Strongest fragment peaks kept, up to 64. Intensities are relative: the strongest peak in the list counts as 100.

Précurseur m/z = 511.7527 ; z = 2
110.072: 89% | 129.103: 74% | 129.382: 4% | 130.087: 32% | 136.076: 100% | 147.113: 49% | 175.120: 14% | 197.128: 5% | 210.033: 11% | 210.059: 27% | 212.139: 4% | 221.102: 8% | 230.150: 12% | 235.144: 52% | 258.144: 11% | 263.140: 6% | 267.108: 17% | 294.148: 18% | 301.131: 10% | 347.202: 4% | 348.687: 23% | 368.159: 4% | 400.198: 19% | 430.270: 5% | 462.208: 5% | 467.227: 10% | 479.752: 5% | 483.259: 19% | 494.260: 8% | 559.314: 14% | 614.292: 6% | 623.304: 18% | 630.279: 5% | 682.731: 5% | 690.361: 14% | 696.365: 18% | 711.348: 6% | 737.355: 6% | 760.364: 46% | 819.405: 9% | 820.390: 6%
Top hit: VYHETVM[Oxidation]K (confidence 99%)
Molecular formula: C45H71N11O14S; Theoretical neutral mass: 1021.4903 Da; Share of listed intensity explained: 74%; Bonds covered: 6 of 7; Measured neutral mass: 1021.491 Da
Explained peaks:
110.07 imm H
129.10 y(1)-H2O
130.09 y(1)-NH3
136.08 imm Y
147.11 y(1)
230.15 y(2)-CH4SO
235.14 a(2)
263.14 b(2)
267.11 int HE
294.15 y(2)
301.13 int YH
400.20 b(3)
467.23 int HETV
479.75 precursor-CH4SO^2
494.26 y(4)
623.30 y(5)
630.28 b(5)
696.37 y(6)-CH4SO
711.35 b(6)-H2O
760.36 y(6)

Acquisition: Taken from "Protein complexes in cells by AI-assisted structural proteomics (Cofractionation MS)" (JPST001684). Source organism: Bacillus subtilis subsp. subtilis str. 168. Conditions of this sample: strain: 168. The digestion used trypsin. For these measurements the instrument was Q Exactive.